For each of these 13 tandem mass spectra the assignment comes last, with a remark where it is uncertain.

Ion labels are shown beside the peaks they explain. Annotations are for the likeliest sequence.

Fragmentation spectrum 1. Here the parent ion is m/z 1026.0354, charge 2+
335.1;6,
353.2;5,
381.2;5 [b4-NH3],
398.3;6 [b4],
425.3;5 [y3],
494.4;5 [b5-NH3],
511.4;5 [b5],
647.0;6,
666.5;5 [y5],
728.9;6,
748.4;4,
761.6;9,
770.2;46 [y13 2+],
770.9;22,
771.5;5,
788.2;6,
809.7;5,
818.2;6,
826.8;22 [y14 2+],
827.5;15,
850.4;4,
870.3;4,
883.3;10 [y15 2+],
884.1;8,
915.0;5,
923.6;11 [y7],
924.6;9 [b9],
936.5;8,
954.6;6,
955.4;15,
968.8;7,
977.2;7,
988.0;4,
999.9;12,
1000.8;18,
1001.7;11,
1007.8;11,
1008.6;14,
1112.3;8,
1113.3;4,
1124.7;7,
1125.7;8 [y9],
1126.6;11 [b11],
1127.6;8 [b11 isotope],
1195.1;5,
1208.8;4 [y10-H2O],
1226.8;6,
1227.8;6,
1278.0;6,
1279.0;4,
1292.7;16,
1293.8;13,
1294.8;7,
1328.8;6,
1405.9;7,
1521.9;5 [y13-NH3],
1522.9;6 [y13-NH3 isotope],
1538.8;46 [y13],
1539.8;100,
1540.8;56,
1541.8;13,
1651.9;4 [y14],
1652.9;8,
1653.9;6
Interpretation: NGLLLPNTTSDQELQHIR as its M+2 isotope (probable, 90%)

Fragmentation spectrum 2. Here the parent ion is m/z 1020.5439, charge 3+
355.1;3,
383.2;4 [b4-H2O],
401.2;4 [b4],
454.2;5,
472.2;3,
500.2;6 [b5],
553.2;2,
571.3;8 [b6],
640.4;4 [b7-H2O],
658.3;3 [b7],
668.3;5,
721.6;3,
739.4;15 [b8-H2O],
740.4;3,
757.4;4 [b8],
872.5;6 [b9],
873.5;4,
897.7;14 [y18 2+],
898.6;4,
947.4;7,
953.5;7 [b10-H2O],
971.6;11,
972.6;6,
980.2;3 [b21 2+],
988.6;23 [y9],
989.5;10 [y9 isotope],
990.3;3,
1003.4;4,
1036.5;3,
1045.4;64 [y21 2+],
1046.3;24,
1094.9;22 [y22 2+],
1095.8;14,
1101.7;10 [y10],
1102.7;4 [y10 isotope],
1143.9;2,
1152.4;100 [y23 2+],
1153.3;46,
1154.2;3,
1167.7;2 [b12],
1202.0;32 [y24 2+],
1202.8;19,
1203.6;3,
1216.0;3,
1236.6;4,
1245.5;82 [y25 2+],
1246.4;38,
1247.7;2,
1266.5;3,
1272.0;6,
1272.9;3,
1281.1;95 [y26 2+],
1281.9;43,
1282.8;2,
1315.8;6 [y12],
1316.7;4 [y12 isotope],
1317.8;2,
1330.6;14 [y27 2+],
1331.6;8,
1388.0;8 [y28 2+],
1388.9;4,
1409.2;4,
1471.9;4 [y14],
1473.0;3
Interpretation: N(deam)GLDVASVDVPVVGGHAGVTILPLFSQATPK (probable, 95%)

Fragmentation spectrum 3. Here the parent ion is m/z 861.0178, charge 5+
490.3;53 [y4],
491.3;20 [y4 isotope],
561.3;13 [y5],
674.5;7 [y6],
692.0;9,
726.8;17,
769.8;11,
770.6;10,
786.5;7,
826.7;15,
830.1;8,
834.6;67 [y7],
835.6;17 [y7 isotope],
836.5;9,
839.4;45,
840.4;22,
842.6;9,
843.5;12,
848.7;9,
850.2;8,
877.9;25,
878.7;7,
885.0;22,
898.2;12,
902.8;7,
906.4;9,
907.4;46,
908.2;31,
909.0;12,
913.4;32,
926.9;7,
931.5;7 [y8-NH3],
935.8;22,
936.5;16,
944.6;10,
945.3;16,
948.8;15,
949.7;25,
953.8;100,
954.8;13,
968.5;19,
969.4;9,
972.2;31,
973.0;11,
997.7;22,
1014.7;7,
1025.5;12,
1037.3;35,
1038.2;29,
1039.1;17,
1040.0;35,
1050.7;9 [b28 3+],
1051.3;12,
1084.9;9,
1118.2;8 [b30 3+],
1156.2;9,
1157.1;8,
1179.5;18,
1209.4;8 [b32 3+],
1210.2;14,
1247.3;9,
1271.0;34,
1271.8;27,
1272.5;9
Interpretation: DKDIPTFVVGVNEGDYKHEYPIISNASC(cam)TTNC(cam)LAPFVK as its M+2 isotope (likely, 75%); DKDIPTFVVGVNEGDYKHEYPIISNASC(cam)TTN(deam)C(cam)LAPFVK as its M+1 isotope (unlikely, 10%); another sequence or form (unlikely, 15%)
Deamidation and a 13C precursor both add about 1 Da.

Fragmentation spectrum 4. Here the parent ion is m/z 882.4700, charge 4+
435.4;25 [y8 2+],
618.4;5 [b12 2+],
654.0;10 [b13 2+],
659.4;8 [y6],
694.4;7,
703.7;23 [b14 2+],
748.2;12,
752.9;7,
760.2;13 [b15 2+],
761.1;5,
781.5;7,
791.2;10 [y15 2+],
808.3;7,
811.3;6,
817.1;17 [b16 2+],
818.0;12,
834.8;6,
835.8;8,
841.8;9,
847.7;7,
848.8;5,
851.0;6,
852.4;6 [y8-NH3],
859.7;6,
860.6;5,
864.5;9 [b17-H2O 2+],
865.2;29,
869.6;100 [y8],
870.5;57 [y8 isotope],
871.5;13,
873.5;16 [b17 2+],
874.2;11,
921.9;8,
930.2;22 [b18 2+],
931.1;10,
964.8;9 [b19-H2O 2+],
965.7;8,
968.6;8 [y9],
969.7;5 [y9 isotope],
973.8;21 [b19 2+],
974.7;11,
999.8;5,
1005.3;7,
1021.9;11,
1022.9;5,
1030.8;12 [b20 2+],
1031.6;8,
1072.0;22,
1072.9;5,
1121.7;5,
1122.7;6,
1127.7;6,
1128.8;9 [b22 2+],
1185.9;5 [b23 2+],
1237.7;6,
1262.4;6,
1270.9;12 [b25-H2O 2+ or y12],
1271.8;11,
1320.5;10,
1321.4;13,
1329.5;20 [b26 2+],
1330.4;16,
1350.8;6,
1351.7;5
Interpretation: DLVTAVGQHC(cam)PGAVLNIISNPVNSTVPIAAEQLK as its M+1 isotope (likely, 80%); DLVTAVGQHC(cam)PGAVLNIISNPVN(deam)STVPIAAEQLK (unlikely, 5%); another sequence or form (unlikely, 15%)
Deamidation and a 13C precursor both add about 1 Da.

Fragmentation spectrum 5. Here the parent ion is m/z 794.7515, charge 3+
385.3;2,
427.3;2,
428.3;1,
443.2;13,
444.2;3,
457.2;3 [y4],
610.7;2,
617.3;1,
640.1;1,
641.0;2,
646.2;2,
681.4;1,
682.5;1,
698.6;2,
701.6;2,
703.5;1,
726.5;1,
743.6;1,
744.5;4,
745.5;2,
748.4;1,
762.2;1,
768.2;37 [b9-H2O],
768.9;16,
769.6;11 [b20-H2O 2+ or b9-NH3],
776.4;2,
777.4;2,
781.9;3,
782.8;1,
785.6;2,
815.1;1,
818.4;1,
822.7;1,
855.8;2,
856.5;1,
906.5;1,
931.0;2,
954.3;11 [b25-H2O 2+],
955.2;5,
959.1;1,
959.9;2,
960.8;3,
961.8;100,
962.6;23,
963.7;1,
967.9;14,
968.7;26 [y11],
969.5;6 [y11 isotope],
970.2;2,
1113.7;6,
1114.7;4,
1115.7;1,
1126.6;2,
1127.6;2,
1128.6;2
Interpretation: KQAAASASAAAAAAGAGSAAAGGALVNPK as its M+1 isotope (unlikely, 25%); another sequence or form (likely, 75%)

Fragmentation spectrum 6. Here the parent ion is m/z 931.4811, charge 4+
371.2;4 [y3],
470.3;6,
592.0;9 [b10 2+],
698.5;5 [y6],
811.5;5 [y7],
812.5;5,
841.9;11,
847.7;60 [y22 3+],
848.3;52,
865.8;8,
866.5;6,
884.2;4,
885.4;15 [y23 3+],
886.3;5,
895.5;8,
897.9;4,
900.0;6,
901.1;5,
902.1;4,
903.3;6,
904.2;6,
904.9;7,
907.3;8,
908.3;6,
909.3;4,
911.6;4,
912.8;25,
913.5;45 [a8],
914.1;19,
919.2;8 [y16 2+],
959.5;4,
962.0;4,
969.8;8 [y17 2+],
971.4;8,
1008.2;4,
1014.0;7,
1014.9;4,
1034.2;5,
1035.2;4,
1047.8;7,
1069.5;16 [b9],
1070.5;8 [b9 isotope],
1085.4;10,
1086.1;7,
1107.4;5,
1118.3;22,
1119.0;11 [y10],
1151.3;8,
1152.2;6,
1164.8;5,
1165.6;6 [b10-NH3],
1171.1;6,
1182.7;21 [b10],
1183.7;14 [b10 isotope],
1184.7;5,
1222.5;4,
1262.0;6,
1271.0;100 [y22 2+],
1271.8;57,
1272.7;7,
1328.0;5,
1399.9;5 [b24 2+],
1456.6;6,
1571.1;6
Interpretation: VIEQTLQEQLPDDFQTAEYLLEHGLLDLVVPR as its M+1 isotope (possible, 45%); VIEQTLQEQLPDDFQ(deam)TAEYLLEHGLLDLVVPR (unlikely, 35%); another sequence or form (unlikely, 20%)

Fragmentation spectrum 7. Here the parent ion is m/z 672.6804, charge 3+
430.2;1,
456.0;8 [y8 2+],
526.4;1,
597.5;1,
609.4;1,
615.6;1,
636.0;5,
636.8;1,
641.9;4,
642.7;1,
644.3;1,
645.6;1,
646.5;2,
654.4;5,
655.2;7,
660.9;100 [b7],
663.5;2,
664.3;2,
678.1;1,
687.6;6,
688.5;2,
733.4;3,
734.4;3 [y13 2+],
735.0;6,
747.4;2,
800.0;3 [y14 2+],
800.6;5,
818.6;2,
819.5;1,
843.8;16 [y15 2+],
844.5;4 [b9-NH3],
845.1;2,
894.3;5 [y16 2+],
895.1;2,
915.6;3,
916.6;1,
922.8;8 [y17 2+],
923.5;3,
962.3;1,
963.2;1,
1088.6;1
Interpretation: GNGTSMISLIMPPKDQVAR as its M+1 isotope (likely, 75%); GN(deam)GTSMISLIMPPKDQVAR (unlikely, 15%)
Deamidation and a 13C precursor both add about 1 Da.

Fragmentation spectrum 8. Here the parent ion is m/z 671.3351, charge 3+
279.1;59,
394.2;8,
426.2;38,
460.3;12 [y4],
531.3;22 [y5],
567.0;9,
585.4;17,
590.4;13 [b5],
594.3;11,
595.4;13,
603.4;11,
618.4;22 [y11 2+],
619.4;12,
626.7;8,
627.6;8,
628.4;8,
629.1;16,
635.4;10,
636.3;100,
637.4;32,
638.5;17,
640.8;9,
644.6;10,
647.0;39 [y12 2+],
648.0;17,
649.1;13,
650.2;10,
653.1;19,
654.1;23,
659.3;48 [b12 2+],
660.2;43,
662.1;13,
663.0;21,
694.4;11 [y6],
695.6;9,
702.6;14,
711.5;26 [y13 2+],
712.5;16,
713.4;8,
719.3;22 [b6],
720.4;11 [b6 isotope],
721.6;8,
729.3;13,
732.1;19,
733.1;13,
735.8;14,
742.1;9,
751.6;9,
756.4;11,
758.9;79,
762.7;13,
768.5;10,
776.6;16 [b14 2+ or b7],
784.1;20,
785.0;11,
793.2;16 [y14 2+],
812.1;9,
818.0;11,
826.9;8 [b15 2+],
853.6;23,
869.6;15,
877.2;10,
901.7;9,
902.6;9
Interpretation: VDVLYEGPLDDTYATAIR as its M+1 isotope (probable, 90%)

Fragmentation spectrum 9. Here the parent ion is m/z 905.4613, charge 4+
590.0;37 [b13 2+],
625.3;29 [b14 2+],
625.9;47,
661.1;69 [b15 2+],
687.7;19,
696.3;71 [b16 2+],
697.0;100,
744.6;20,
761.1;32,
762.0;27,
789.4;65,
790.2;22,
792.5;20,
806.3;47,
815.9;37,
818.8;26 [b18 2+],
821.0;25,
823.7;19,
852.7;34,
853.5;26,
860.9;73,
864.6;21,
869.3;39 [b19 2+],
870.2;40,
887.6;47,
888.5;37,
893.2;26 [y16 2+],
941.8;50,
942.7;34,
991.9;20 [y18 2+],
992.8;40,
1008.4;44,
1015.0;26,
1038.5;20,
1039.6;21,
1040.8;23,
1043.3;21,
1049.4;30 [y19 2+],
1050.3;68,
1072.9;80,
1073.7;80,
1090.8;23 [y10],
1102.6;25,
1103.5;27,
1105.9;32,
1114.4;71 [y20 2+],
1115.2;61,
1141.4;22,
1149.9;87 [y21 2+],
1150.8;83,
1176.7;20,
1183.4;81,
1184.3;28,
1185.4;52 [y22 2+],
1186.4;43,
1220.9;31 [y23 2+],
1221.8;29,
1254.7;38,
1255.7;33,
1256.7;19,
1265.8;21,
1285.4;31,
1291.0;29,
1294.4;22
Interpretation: QRPQQAAAGAAGAAAAEDTPAFPELHEGNQVVFLGK as its M+1 isotope (possible, 40%); ATGGGLTKSDFVRRPSVSSNTGGSARPSADLAAGAGSR (unlikely, 35%); QRPQQAAAGAAGAAAAEDTPAFPELHEGN(deam)QVVFLGK (unlikely, 5%); another sequence or form (unlikely, 20%)

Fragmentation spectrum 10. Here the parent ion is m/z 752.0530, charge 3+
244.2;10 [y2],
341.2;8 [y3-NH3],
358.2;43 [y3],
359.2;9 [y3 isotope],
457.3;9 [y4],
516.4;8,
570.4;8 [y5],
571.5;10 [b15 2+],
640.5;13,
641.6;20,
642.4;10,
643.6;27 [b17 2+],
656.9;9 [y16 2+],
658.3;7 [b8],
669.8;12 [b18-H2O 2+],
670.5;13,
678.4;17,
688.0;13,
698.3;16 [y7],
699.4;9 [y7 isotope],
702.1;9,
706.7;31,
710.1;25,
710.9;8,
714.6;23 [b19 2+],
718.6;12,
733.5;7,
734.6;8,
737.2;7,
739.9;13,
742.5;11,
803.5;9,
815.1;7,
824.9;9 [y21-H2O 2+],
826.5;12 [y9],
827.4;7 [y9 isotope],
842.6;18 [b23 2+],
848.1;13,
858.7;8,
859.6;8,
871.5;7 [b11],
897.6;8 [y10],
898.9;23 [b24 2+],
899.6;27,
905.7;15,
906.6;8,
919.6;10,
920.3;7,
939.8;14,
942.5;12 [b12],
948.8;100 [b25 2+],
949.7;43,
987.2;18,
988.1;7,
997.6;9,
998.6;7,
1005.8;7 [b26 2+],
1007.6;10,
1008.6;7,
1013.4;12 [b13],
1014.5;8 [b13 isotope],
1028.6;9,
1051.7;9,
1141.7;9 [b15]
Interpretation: QAAASASAAAAAAGAGSAAAGGALVNPK as its M+1 isotope (probable, 90%)

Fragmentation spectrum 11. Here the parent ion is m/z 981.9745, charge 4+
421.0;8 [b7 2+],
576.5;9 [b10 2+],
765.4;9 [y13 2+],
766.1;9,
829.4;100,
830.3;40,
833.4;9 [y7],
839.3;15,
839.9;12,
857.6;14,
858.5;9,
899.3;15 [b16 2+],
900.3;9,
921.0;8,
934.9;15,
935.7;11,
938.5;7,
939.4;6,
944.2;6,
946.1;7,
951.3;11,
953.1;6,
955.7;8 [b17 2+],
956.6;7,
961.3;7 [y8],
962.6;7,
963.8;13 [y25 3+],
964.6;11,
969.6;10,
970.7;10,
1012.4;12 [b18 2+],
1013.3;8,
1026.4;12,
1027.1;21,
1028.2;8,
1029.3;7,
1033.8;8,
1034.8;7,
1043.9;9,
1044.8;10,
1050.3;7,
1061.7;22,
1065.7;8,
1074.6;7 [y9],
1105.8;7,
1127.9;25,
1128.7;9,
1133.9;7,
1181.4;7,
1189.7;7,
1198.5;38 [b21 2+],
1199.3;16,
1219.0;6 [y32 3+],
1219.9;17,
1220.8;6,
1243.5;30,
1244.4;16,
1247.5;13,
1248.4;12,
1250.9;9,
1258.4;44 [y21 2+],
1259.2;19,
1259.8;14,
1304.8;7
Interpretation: RITRPTDVPDSGLLC(cam)DLLWADPDKDIQGWGENDR as its M+1 isotope (confident, 99%)

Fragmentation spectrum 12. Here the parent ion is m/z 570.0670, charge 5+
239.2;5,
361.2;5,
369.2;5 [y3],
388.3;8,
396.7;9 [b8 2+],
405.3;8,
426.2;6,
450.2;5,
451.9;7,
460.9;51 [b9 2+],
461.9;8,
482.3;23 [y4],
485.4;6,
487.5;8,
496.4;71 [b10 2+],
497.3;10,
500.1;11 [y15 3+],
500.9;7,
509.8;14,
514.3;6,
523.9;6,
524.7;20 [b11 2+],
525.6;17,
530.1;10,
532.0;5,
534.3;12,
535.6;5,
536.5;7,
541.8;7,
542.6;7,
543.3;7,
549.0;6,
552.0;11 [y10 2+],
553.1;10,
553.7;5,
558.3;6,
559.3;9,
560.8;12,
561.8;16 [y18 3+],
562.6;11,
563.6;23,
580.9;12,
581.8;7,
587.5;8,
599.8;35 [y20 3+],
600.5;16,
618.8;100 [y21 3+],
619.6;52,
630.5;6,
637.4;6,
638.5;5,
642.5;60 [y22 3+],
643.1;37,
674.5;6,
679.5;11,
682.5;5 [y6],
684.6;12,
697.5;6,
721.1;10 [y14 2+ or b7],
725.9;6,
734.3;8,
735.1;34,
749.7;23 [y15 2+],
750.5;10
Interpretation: GC(cam)HHGGDAQAGGGGGAGGSGHHGLLSLLHGR as its M+2 isotope (confident, 99%)

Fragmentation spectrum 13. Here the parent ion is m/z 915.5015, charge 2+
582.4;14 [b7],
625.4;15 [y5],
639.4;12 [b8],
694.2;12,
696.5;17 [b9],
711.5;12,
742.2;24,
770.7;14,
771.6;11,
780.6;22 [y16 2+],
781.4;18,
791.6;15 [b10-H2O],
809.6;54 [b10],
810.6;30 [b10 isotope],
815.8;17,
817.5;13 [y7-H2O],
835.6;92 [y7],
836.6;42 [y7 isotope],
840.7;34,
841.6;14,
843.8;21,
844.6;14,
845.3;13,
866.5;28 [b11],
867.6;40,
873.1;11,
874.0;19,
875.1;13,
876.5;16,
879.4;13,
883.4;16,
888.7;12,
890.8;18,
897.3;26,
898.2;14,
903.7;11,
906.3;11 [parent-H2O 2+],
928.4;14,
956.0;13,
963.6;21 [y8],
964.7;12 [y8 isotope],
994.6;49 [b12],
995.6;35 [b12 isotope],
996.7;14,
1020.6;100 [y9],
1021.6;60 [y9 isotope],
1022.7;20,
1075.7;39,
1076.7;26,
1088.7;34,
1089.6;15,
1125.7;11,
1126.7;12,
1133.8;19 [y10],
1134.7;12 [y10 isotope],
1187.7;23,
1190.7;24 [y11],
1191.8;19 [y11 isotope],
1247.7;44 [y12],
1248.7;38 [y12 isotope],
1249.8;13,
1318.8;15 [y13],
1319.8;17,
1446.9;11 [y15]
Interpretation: VAVLGAAGGIGQPLSM(ox)LMK as its M+1 isotope (possible, 55%); VAVLGAAGGIGQPLSMLM(ox)K as its M+1 isotope (possible, 45%)
Too few site-determining ions to place the modification firmly.

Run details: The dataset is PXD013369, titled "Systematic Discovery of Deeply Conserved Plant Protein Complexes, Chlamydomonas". In terms of species, the sample is from Chlamydomonas reinhardtii. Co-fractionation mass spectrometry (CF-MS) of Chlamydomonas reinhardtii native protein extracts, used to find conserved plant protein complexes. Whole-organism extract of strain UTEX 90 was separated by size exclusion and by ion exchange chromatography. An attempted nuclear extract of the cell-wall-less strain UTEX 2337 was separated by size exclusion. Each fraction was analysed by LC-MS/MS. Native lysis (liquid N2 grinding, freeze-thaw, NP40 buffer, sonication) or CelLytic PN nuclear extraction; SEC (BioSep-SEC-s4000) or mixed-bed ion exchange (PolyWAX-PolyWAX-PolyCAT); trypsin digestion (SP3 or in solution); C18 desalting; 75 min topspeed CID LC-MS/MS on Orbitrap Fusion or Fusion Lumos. Peptides were generated by digestion with trypsin. Fragments were measured at unit resolution, so match them within 0.5 m/z.